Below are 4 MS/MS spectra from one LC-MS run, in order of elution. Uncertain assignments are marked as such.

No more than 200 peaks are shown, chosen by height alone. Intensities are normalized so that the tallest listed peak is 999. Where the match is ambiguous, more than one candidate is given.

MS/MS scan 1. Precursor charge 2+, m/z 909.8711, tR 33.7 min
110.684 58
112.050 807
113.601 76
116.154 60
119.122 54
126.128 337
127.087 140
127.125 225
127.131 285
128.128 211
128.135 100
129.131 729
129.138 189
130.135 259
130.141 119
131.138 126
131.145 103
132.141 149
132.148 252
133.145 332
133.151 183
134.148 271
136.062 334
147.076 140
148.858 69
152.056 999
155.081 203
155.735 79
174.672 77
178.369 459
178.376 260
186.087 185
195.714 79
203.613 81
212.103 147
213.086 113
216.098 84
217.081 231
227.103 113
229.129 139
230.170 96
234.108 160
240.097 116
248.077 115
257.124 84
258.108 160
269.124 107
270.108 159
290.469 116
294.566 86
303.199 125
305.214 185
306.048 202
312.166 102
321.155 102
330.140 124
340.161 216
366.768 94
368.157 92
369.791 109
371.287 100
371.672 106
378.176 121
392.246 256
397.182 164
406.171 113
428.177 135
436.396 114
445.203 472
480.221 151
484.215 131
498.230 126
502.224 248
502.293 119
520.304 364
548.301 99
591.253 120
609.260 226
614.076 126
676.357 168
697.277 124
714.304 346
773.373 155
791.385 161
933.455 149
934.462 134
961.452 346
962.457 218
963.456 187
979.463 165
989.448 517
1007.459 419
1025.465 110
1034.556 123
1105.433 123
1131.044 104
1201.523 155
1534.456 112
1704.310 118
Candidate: [TMTpro]-SQSSDS[Phospho]EPDGPGGQS (prob. 0.35); [TMTpro]-SQSS[Phospho]DSEPDGPGGQS (prob. 0.35); [TMTpro]-SQS[Phospho]SDSEPDGPGGQS (prob. 0.20)
Protein's organism: Mus musculus
Precursor neutral mass: 1817.728 Da
Assigned peaks for the first candidate: 234.108 is y2, 445.203 is y5, 502.224 is y6, 714.304 is y8, 392.246 is b1, 520.304 is b2, 1105.433 is b7, 216.098 is y2-H2O, 217.081 is y2-NH3, 330.140 is y4-H2O, 428.177 is y5-NH3, 484.215 is y6-H2O, 697.277 is y8-NH3, 502.293 is b2-H2O, 676.357 is b4-H2O, 791.385 is b5-H2O, 1007.459 is b7-H3PO4, 212.103 is int. GPG, 269.124 is int. GPGG, 270.108 is int. PDG, 340.161 is int. PGGQ, 305.214 is cleaved tag, 126.128 is tag reporter, 127.125 is tag reporter, 127.131 is tag reporter, 128.128 is tag reporter, 128.135 is tag reporter, 129.131 is tag reporter, 129.138 is tag reporter, 130.135 is tag reporter, 130.141 is tag reporter, 131.138 is tag reporter, 131.145 is tag reporter, 132.141 is tag reporter, 132.148 is tag reporter, 133.145 is tag reporter, 133.151 is tag reporter, 134.148 is tag reporter

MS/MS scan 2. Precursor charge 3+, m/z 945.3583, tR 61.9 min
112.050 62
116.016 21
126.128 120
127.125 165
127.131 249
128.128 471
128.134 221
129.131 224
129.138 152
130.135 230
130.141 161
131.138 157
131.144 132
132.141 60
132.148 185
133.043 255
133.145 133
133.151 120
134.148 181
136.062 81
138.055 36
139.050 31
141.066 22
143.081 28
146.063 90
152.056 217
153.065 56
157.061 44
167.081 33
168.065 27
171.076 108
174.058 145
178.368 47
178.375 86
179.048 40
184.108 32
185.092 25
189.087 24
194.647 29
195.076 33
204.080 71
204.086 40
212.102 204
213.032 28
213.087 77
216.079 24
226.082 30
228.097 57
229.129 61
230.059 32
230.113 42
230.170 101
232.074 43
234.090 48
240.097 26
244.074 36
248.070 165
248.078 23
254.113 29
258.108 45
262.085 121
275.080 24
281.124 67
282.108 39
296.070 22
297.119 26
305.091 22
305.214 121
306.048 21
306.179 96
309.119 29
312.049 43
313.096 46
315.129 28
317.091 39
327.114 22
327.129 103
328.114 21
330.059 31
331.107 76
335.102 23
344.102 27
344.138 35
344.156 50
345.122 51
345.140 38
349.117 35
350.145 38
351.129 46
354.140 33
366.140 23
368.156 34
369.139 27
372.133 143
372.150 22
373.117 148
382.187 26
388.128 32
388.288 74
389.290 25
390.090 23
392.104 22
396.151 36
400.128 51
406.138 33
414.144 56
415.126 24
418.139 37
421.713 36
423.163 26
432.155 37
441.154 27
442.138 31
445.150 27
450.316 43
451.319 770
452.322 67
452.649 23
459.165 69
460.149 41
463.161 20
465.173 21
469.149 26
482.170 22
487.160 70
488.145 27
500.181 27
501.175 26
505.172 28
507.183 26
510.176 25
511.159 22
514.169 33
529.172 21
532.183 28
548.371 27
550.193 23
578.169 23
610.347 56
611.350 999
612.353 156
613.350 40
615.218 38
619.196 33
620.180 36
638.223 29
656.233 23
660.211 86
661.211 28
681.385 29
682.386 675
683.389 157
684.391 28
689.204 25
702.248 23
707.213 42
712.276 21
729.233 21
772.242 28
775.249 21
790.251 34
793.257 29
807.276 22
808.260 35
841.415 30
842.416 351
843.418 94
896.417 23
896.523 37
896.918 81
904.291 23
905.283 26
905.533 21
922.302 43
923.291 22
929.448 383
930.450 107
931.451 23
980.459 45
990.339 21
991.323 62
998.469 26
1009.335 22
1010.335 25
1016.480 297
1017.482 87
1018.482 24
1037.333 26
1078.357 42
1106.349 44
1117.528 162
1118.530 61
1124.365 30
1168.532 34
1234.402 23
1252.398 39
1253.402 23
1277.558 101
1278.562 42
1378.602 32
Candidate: [Acetyl]-MDPNC[Carbamidomethyl]SC[Carbamidomethyl]STGGSC[Carbamidomethyl]TC[Carbamidomethyl]TSSC[Carbamidomethyl]AC[Carbamidomethyl]K[TMTpro] (prob. 0.99)
Modifications: acetylation on the N-terminus, carbamidomethylation on C5, carbamidomethylation on C7, carbamidomethylation on C13, carbamidomethylation on C15, carbamidomethylation on C19, carbamidomethylation on C21 and a TMTpro tag on K22
Molecular formula: C98[13C]7H173N31[15N]2O44S7
Bonds covered: 12 of 21
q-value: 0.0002
Protein's organism: Mus musculus
Precursor neutral mass: 2833.053 Da
Assigned peaks: 451.319 is y1, 611.350 is y2, 306.179 is y2++, 682.386 is y3, 842.416 is y4, 421.713 is y4++, 929.448 is y5, 1016.480 is y6, 1117.528 is y7, 1277.558 is y8, 1378.602 is y9, 174.058 is b1, 500.181 is b4, 660.211 is b5, 998.469 is y6-H2O, 482.170 is b4-H2O, 729.233 is b6-H2O, 146.063 is a1, 171.076 is int. ST-H2O, 184.108 is int. PN-CO, 185.092 is int. DP-CO, 189.087 is int. ST, 204.080 is int. C[Carbamidomethyl]A-CO, 212.102 is int. PN, 213.087 is int. DP, 230.059 is int. C[Carbamidomethyl]S-H2O, 232.074 is int. C[Carbamidomethyl]A, 234.090 is int. C[Carbamidomethyl]T-CO, 244.074 is int. C[Carbamidomethyl]T-H2O, 248.070 is int. C[Carbamidomethyl]S, 262.085 is int. C[Carbamidomethyl]T, 275.080 is int. NC[Carbamidomethyl], 305.091 is int. GSC[Carbamidomethyl], 317.091 is int. SC[Carbamidomethyl]S-H2O, 327.129 is int. DPN, 331.107 is int. C[Carbamidomethyl]ST-H2O, 335.102 is int. SC[Carbamidomethyl]S, 349.117 is int. C[Carbamidomethyl]ST, 372.133 is int. PNC[Carbamidomethyl], 392.104 is int. C[Carbamidomethyl]AC[Carbamidomethyl], 406.138 is int. C[Carbamidomethyl]STG, 459.165 is int. PNC[Carbamidomethyl]S, 487.160 is int. DPNC[Carbamidomethyl], 619.196 is int. PNC[Carbamidomethyl]SC[Carbamidomethyl], 133.043 is immonium C(cam), 305.214 is cleaved tag, 126.128 is tag reporter, 127.125 is tag reporter, 127.131 is tag reporter, 128.128 is tag reporter, 128.134 is tag reporter, 129.131 is tag reporter, 129.138 is tag reporter, 130.135 is tag reporter, 130.141 is tag reporter, 131.138 is tag reporter, 131.144 is tag reporter, 132.141 is tag reporter, 132.148 is tag reporter, 133.145 is tag reporter, 133.151 is tag reporter, 134.148 is tag reporter, 452.322 is y1 M+1, 612.353 is y2 M+1, 661.211 is b5 M+1, 683.389 is y3 M+1, 684.391 is y3 M+2, 843.418 is y4 M+1, 930.450 is y5 M+1, 931.451 is y5 M+2, 1017.482 is y6 M+1, 1018.482 is y6 M+2, 1118.530 is y7 M+1, 1278.562 is y8 M+1

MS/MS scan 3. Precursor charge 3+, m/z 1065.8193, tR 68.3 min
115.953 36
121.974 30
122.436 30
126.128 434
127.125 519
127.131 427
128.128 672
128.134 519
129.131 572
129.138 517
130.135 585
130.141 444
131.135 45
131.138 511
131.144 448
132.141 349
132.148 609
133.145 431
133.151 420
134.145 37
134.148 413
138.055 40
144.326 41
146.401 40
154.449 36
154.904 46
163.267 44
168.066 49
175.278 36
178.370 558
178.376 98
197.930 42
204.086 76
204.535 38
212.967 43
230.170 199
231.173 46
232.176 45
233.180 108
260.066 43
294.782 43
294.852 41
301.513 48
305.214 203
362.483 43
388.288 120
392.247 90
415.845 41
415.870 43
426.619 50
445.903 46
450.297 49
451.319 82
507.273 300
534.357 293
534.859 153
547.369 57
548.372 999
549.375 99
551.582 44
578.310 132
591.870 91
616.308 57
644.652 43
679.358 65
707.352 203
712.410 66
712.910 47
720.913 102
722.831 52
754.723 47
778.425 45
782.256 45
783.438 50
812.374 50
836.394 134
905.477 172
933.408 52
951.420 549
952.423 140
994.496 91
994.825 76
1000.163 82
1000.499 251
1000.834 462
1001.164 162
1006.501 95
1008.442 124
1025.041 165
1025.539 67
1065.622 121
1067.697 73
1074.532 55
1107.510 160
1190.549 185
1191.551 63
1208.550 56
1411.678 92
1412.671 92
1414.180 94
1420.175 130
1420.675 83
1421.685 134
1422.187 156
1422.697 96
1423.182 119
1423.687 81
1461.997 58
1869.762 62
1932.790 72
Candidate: [TMTpro]-SDAEEDGVT[Phospho]GS[Phospho]QDEEDSK[TMTpro]PK[TMTpro] (prob. 0.99)
Modifications: a TMTpro tag on the N-terminus, phosphorylation on T9, phosphorylation on S11, a TMTpro tag on K18 and a TMTpro tag on K20
Molecular formula: C107[13C]21H208N26[15N]6O57P2
Bonds covered: 14 of 19
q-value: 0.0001
Protein's organism: Mus musculus
Precursor neutral mass: 3194.436 Da
Assigned peaks: 451.319 is y1, 548.372 is y2, 1067.697 is y4, 534.357 is y4++, 591.870 is y5++, 720.913 is y7++, 778.425 is y8++, 392.247 is b1, 507.273 is b2, 578.310 is b3, 707.352 is b4, 836.394 is b5, 951.420 is b6, 1008.442 is b7, 1107.510 is b8, 905.477 is y11-H3PO4++, 933.408 is b6-H2O, 1190.549 is b9-H3PO4, 679.358 is a4, 305.214 is cleaved tag, 126.128 is tag reporter, 127.125 is tag reporter, 127.131 is tag reporter, 128.128 is tag reporter, 128.134 is tag reporter, 129.131 is tag reporter, 129.138 is tag reporter, 130.135 is tag reporter, 130.141 is tag reporter, 131.135 is tag reporter, 131.138 is tag reporter, 131.144 is tag reporter, 132.141 is tag reporter, 132.148 is tag reporter, 133.145 is tag reporter, 133.151 is tag reporter, 134.145 is tag reporter, 134.148 is tag reporter, 534.859 is y4++ M+1, 549.375 is y2 M+1, 952.423 is b6 M+1, 1191.551 is b9-H3PO4 M+1

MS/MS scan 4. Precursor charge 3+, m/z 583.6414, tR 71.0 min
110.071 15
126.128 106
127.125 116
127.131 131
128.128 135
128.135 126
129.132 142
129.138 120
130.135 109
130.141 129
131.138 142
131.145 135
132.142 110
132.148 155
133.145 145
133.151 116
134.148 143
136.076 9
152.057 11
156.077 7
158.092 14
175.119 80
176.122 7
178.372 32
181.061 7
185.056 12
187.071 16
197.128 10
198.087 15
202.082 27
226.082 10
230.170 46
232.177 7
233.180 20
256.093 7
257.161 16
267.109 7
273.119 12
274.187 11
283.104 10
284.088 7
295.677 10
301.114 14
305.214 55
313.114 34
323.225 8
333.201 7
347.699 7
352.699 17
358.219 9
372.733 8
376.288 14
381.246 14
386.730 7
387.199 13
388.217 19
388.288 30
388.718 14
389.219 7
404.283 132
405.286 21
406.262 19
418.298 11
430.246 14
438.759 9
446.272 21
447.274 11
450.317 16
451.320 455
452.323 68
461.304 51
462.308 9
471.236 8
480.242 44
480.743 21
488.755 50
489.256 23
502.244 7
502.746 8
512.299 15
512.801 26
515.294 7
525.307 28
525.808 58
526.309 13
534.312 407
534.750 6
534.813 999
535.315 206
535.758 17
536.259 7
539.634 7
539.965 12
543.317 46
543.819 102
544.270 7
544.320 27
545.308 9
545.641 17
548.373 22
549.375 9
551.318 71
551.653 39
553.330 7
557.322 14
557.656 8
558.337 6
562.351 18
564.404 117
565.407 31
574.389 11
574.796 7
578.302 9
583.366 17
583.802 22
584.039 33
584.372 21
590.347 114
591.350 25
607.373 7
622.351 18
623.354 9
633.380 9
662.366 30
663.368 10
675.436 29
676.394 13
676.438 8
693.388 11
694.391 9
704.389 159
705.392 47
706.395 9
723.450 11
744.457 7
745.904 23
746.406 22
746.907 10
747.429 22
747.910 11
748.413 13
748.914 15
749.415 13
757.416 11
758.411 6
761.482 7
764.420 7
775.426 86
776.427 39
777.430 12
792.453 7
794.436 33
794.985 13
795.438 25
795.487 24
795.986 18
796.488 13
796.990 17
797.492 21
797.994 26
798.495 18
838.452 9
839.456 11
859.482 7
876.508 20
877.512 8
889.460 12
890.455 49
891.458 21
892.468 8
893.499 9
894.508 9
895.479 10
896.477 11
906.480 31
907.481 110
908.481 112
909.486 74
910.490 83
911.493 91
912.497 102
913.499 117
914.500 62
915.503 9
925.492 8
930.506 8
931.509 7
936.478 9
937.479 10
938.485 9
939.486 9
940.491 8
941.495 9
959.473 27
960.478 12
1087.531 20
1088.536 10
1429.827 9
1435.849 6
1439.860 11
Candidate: [TMTpro]-VGENADS[Phospho]QIK[TMTpro] (prob. 0.99)
Modifications: a TMTpro tag on the N-terminus, phosphorylation on S7 and a TMTpro tag on K10
Molecular formula: C59[13C]14H124N15[15N]4O27P
Bonds covered: 8 of 9
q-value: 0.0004
Precursor neutral mass: 1747.902 Da
Assigned peaks: 451.320 is y1, 564.404 is y2, 404.283 is b1, 461.304 is b2, 590.347 is b3, 704.389 is b4, 775.426 is b5, 890.455 is b6, 675.436 is y3-NH3, 761.482 is y4-H3PO4, 381.246 is y4-H3PO4++, 876.508 is y5-H3PO4, 438.759 is y5-H3PO4++, 757.416 is b5-H2O, 959.473 is b7-H3PO4, 1087.531 is b8-H3PO4, 376.288 is a1, 562.351 is a3, 676.394 is a4, 747.429 is a5, 283.104 is int. GEN-H2O, 301.114 is int. GEN, 305.214 is cleaved tag, 126.128 is tag reporter, 127.125 is tag reporter, 127.131 is tag reporter, 128.128 is tag reporter, 128.135 is tag reporter, 129.132 is tag reporter, 129.138 is tag reporter, 130.135 is tag reporter, 130.141 is tag reporter, 131.138 is tag reporter, 131.145 is tag reporter, 132.142 is tag reporter, 132.148 is tag reporter, 133.145 is tag reporter, 133.151 is tag reporter, 134.148 is tag reporter, 405.286 is b1 M+1, 452.323 is y1 M+1, 462.308 is b2 M+1, 565.407 is y2 M+1, 591.350 is b3 M+1, 676.438 is y3-NH3 M+1, 705.392 is b4 M+1, 706.395 is b4 M+2, 776.427 is b5 M+1, 777.430 is b5 M+2, 877.512 is y5-H3PO4 M+1, 891.458 is b6 M+1, 892.468 is b6 M+2, 960.478 is b7-H3PO4 M+1, 1088.536 is b8-H3PO4 M+1

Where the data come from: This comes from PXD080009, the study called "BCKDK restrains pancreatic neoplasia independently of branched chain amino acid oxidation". The sample was prepared from Mus musculus. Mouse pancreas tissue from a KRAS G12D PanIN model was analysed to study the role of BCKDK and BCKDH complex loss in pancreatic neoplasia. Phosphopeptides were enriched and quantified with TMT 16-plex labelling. Digestion: trypsin. These are HCD spectra acquired on Orbitrap Fusion Lumos.